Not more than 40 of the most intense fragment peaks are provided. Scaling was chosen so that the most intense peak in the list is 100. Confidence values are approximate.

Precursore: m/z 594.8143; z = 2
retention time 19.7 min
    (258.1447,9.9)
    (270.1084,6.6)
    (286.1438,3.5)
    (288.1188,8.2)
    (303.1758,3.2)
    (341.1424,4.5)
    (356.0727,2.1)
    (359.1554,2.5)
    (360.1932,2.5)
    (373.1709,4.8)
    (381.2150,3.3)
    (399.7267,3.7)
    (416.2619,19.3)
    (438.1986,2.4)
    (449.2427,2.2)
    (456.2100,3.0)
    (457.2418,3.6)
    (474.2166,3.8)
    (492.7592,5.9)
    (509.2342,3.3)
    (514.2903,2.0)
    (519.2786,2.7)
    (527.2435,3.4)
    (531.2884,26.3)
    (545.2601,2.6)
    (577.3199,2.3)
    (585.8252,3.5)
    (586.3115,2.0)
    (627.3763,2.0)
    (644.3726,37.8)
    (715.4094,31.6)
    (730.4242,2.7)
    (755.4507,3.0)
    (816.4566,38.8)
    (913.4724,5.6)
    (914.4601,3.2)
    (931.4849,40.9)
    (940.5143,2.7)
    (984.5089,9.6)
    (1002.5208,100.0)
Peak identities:
| m/z | ion |
|---|---|
| 1002.5208 | y9 |
| 931.4849 | y8 |
| 816.4566 | y7 |
| 644.3726 | y5 |
| 715.4094 | y6 |
| 531.2884 | y4 |
| 416.2619 | y3 |
| 258.1447 | b3 |
| 984.5089 | y9-H2O |
| 288.1188 | ADT internal |
| 270.1084 | ADT-H2O internal |
| 492.7592 | y9-H2O²⁺ |
| 913.4724 | y8-H2O |
| 373.1709 | b4 |
| 474.2166 | b5 |
| 399.7267 | y7-H2O²⁺ |
| 457.2418 | y8-H2O²⁺ |
| 527.2435 | b6-H2O |
| 303.1758 | y2 |
| 914.4601 | y8-NH3 |
| 456.2100 | b5-H2O |
| 545.2601 | b6 |
| 359.1554 | ADTA internal |
ID: SVADTAIDLQR
ID confidence: 0.99
Modified residues: none; Formula: C49H85N15O19; Precursor mass error: -0.5 ppm; Bond coverage: 8 of 10; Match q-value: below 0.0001; Residues the ladder does not order: S1-V2, Q10-R11

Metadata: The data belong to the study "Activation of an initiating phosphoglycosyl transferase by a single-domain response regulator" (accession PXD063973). Sampled organism(s): Myxococcus xanthus DK 1622. Sample conditions: strain: DK1622 background; material: cells. The protease used was trypsin. Recorded with HCD fragmentation (instrument: Orbitrap Exploris 480).